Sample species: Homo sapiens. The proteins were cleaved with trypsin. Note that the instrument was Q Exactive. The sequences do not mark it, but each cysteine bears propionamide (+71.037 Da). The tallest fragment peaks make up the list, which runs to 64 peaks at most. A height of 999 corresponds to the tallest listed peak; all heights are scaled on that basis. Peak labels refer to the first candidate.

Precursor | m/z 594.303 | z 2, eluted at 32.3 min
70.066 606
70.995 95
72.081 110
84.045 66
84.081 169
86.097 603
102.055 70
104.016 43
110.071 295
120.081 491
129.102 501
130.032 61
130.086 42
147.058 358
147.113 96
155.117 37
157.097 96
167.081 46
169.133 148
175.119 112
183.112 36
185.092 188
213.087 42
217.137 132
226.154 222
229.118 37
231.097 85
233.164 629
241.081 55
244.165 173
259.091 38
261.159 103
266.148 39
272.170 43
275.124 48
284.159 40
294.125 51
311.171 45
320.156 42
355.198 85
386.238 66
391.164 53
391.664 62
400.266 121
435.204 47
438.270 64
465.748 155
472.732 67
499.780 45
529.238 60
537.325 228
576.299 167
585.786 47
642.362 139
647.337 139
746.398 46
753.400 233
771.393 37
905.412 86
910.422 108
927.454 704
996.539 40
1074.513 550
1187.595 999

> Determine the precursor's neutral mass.
Evaluating 2 × (m/z − 1.00728) gives 1186.591 Da.

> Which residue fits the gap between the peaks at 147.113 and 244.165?
Gap 97.052: proline (P), residue mass 97.053.

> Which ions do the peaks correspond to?
70.066 immonium P
84.045 immonium E-H2O
84.081 immonium K-NH3
86.097 immonium L/I
102.055 immonium E
110.071 immonium H
120.081 immonium F
129.102 y1-H2O
130.086 y1-NH3
147.113 y1
226.154 y2-H2O
233.164 a2
244.165 y2
261.159 b2
400.266 y3
435.204 b3
537.325 y4
585.786 prec-NH3^2
753.400 y6
910.422 y7-NH3
1074.513 y8
1187.595 prec

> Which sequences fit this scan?
LFCSEHRPK
Match confidence: 0.99

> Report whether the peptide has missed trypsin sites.
Missed cleavages: none.

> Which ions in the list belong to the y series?
y1, y2, y3, y4, y6 and y8.

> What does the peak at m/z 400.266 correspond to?
m/z 400.266 represents y3, namely the last 3 residues (RPK), charge 1+.